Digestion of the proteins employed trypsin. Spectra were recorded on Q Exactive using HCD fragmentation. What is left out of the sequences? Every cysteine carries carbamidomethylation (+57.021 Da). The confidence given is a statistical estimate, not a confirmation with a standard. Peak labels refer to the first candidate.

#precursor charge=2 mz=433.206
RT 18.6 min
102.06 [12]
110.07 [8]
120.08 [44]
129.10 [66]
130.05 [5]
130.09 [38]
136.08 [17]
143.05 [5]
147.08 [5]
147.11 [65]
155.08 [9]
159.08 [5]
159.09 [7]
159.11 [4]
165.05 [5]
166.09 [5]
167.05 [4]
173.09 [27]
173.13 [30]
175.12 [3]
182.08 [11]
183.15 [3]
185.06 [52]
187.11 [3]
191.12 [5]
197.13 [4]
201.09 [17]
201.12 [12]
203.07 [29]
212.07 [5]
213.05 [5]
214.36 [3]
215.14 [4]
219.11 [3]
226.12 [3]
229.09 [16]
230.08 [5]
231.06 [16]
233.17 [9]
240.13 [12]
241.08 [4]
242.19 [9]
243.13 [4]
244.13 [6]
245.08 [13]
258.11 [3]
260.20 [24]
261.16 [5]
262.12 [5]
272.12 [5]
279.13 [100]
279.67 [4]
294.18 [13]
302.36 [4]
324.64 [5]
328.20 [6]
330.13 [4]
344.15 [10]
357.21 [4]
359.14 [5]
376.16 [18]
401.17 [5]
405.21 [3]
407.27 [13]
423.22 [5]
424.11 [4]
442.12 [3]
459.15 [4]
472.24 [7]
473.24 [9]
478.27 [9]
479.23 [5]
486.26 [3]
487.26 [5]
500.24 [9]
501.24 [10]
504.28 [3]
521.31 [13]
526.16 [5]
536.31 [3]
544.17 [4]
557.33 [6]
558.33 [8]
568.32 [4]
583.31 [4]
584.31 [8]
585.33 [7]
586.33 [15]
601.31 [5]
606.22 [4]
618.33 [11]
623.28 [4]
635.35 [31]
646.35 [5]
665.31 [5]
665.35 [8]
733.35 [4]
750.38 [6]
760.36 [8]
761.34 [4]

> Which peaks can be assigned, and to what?
120.08 = immonium F; 129.10 = y1-H2O; 130.09 = y1-NH3; 147.11 = y1; 203.07 = a2; 213.05 = b2-H2O; 231.06 = b2; 242.19 = y2-H2O; 260.20 = y2; 261.16 = y4++; 376.16 = internal-NNF; 407.27 = y3; 442.12 = b4-NH3; 459.15 = b4; 504.28 = y4-NH3; 521.31 = y4; 606.22 = b5; 618.33 = y5-NH3; 635.35 = y5; 733.35 = y6-NH3; 750.38 = y6

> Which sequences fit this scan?
DDNNFLK
How sure: high
Not ruled out: none in contention

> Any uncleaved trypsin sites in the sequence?
None.

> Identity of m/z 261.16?
Peak at m/z 261.16, assigned y4++: the last 4 residues (NFLK), charge 2+.

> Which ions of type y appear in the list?
y1, y2, y3, y4, y5 and y6.